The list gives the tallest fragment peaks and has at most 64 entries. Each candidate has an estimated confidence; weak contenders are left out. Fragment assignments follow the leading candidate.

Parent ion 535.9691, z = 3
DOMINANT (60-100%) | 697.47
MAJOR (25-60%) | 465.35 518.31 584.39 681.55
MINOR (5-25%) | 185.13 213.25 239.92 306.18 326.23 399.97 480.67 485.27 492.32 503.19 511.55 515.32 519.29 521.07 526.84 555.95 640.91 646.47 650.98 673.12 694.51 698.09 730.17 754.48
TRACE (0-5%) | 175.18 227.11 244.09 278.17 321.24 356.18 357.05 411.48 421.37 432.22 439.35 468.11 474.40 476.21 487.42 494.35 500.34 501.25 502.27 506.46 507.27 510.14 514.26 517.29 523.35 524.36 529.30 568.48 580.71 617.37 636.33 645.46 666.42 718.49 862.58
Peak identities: y1 175.18, a2 185.13, b2 213.25, y2 306.18, b3 326.23, b4 439.35, y12+++ 465.35, b9++ 480.67, y8++ 487.42, y13+++ 503.19, y4-H2O 514.26, y9++ 555.95, y10++ 584.39, y11++ 640.91, b12++ 650.98, y12++ 697.47
Possible sequences:
  VILLGHLGRDPEMR | firm
Modified residues: none | Elemental formula: C70H120N22O19S | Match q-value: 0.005 | From protein: Single-stranded DNA-binding protein (BAE27_01465, A0A1E7YQP3) | Neutral mass: 1604.885 Da | Order taken from the database: L7-R9, D10-E12

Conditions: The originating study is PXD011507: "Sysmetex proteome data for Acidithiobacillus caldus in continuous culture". The sample is from Acidithiobacillus caldus. Recorded for this sample: strain: DSM 8584; genome: GCF_000175575.2; setting: axenic continuous culture, 38 °C; medium: Mackintosh basal salt medium with 5 mM potassium tetrathionate, pH 2.0. Peptides were produced with trypsin as the protease. Acquisition: CID on LTQ Orbitrap Elite. Fragment masses are of low resolution, good to about 0.5 m/z.